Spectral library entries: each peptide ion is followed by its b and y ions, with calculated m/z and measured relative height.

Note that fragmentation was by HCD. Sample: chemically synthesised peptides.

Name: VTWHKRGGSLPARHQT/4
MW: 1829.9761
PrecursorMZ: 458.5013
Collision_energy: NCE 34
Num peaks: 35
120.066 220 y(1)+
201.123 200 b(2)+
248.124 70 y(2)+
308.172 20 b(8)+++
355.191 490 y(6)++
385.183 70 y(3)+
404.732 20 b(6)++
411.733 30 y(7)++
430.907 70 b(12)+++
433.243 70 b(7)++
436.581 60 y(12)+++
455.249 30 y(8)++
461.754 170 b(8)++
482.268 669 y(13)+++
482.941 240 b(13)+++
505.270 100 b(9)++
512.270 190 y(10)++
524.262 40 b(4)+
528.627 130 b(14)+++
541.284 60 y(4)+
544.294 559 y(14)+++
561.812 70 b(10)++
577.977 500 y(15)+++
590.321 160 y(11)++
610.338 20 b(11)++
612.321 180 y(5)+
645.857 150 b(12)++
654.368 559 y(12)++
709.374 909 y(6)+
722.898 999 y(13)++
723.907 380 b(13)++
815.937 70 y(14)++
822.458 30 y(7)+
922.501 80 b(8)+
1023.533 90 y(10)+

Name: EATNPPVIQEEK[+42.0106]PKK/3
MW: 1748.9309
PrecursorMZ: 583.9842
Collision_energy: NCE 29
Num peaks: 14
147.113 20 y(1)+
201.087 30 b(2)+
372.261 30 y(3)+
521.301 20 y(8)++
542.366 10 y(4)+
619.361 160 y(10)++
667.888 999 y(11)++
671.409 20 y(5)+
724.909 50 y(12)++
775.433 20 y(13)++
800.451 30 y(6)+
928.510 30 y(7)+
1041.594 30 y(8)+
1237.715 30 y(10)+

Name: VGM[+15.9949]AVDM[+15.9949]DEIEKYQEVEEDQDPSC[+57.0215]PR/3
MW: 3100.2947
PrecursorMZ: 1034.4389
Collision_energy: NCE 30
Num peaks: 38
157.097 20 b(2)+
175.119 20 y(1)+
272.172 140 y(2)+
304.133 150 b(3)+
375.170 240 b(4)+
432.202 40 y(3)+
474.238 100 b(5)+
519.234 20 y(4)+
589.265 40 b(6)+
616.287 999 y(5)+
731.314 130 y(6)+
736.300 20 b(7)+
757.331 10 b(13)++
821.360 20 b(14)++
851.327 20 b(8)+
859.373 160 y(7)+
885.882 50 b(15)++
935.416 20 b(16)++
940.410 60 y(15)++
974.400 190 y(8)+
980.370 30 b(9)+
999.937 20 b(17)++
1004.931 40 y(16)++
1061.473 30 y(17)++
1093.454 40 b(10)+
1103.442 190 y(9)+
1125.995 30 y(18)++
1183.508 30 y(19)++
1222.497 50 b(11)+
1232.485 250 y(10)+
1257.026 40 y(20)++
1314.539 140 y(21)++
1331.553 110 y(11)+
1364.073 50 y(22)++
1399.592 50 y(23)++
1460.596 80 y(12)+
1588.654 20 y(13)+
1751.718 20 y(14)+

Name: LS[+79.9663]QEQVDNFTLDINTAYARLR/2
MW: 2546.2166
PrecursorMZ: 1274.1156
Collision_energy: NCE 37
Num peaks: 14
175.119 180 y(1)+
288.203 70 y(2)+
515.341 30 y(4)+
703.891 40 y(12)++
777.425 60 y(13)++
834.447 999 y(14)++
891.960 70 y(15)++
964.532 60 y(8)+
1005.524 80 y(17)++
1077.616 539 y(9)+
1134.074 30 y(19)++
1192.643 60 y(10)+
1305.727 30 y(11)+
1406.775 40 y(12)+

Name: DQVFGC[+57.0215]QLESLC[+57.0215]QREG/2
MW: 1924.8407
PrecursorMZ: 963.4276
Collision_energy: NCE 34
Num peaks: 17
244.093 999 b(2)+
343.161 300 b(3)+
361.183 80 y(3)+
489.242 90 y(4)+
490.230 30 b(4)+
547.251 20 b(5)+
649.272 230 y(5)+
707.282 20 b(6)+
762.356 100 y(6)+
849.388 350 y(7)+
978.431 260 y(8)+
1091.515 180 y(9)+
1219.574 100 y(10)+
1379.604 60 y(11)+
1436.626 160 y(12)+
1437.614 50 b(12)+
1583.694 40 y(13)+

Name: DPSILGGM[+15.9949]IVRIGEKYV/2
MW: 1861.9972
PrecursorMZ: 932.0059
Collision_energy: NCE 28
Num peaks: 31
213.087 40 b(2)+
281.150 40 y(2)+
300.119 200 b(3)+
409.245 70 y(3)+
413.203 140 b(4)+
526.287 230 b(5)+
538.287 20 y(4)+
583.309 60 b(6)+
595.309 60 y(5)+
640.330 40 b(7)+
669.366 50 y(12)++
708.393 50 y(6)+
725.908 100 y(13)++
727.887 20 b(14)++
782.450 70 y(14)++
787.365 30 b(8)+
791.935 110 b(15)++
825.966 90 y(15)++
864.494 170 y(7)+
873.466 340 b(16)++
874.492 999 y(16)++
963.562 70 y(8)+
999.518 40 b(10)+
1076.646 30 y(9)+
1155.619 30 b(11)+
1223.682 20 y(10)+
1268.703 30 b(12)+
1280.703 60 y(11)+
1337.725 200 y(12)+
1450.809 100 y(13)+
1454.767 20 b(14)+

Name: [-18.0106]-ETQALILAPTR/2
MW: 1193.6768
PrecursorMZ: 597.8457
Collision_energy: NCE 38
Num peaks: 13
175.119 170 y(1)+
213.087 40 b(2)+
341.146 959 b(3)+
373.219 290 y(3)+
412.183 999 b(4)+
444.257 410 y(4)+
525.267 160 b(5)+
557.341 689 y(5)+
638.351 20 b(6)+
670.425 659 y(6)+
783.509 260 y(7)+
822.472 10 b(8)+
854.546 120 y(8)+

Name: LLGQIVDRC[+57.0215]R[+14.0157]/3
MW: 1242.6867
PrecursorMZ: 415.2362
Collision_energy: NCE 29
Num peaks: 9
189.135 40 y(1)+
227.175 50 b(2)+
253.137 120 y(3)++
360.185 10 y(5)++
416.727 40 y(6)++
480.756 30 y(7)++
505.266 20 y(3)+
509.267 999 y(8)++
565.809 470 y(9)++